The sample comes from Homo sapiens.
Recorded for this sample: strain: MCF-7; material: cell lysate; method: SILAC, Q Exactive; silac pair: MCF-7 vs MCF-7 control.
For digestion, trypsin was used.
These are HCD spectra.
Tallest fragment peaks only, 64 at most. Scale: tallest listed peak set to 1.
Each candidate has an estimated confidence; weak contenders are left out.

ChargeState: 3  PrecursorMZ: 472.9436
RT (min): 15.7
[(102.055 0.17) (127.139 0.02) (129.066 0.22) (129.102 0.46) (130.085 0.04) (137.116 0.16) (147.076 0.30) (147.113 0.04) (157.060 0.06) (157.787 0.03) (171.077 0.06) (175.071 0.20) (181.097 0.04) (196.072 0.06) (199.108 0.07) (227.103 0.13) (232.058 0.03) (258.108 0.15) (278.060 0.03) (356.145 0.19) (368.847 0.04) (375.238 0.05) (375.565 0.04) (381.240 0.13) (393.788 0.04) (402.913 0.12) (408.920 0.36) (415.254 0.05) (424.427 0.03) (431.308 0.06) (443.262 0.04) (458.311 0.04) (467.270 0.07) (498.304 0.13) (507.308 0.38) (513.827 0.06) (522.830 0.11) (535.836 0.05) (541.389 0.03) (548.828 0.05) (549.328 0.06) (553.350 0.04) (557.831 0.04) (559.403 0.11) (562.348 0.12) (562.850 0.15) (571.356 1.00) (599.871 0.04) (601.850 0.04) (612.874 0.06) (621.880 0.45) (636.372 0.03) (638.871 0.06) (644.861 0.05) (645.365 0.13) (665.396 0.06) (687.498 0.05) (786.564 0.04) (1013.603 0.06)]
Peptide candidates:
1) SSTPEEVKKRKK (near certain)
Chemical formula: C60H109N19O20
Theoretical neutral mass: 1415.8096 Da
Error: -0.5 ppm
Explained intensity: 63%
From protein: Cofilin-1 (CFL1, P23528)
Explained peaks:
[(102.055 0.17)(imm. E) (127.139 0.02)(?) (129.066 0.22)(?) (129.102 0.46)(y1-H2O) (130.085 0.04)(y1-NH3) (137.116 0.16)(?) (147.076 0.30)(a2) (147.113 0.04)(y1) (157.060 0.06)(b2-H2O) (157.787 0.03)(?) (171.077 0.06)(?) (175.071 0.20)(b2) (181.097 0.04)(TP-H2O internal) (196.072 0.06)(?) (199.108 0.07)(TP internal) (227.103 0.13)(PE internal) (232.058 0.03)(?) (258.108 0.15)(b3-H2O) (278.060 0.03)(?) (356.145 0.19)(PEE internal) (368.847 0.04)(?) (375.238 0.05)(?) (375.565 0.04)(?) (381.240 0.13)(y9 3+) (393.788 0.04)(y6 2+) (402.913 0.12)(?) (408.920 0.36)(?) (415.254 0.05)(?) (424.427 0.03)(?) (431.308 0.06)(y3) (443.262 0.04)(?) (458.311 0.04)(y7 2+) (467.270 0.07)(p-NH3 3+) (498.304 0.13)(?) (507.308 0.38)(?) (513.827 0.06)(y8-H2O 2+) (522.830 0.11)(y8 2+) (535.836 0.05)(?) (541.389 0.03)(?) (548.828 0.05)(?) (549.328 0.06)(?) (553.350 0.04)(?) (557.831 0.04)(?) (559.403 0.11)(y4) (562.348 0.12)(y9-H2O 2+) (562.850 0.15)(y9-H2O 2+ 13C) (571.356 1.00)(y9 2+) (599.871 0.04)(?) (601.850 0.04)(?) (612.874 0.06)(y10-H2O 2+) (621.880 0.45)(y10 2+) (636.372 0.03)(?) (638.871 0.06)(?) (644.861 0.05)(?) (645.365 0.13)(?) (665.396 0.06)(y11 2+) (687.498 0.05)(y5) (786.564 0.04)(y6) (1013.603 0.06)(?)]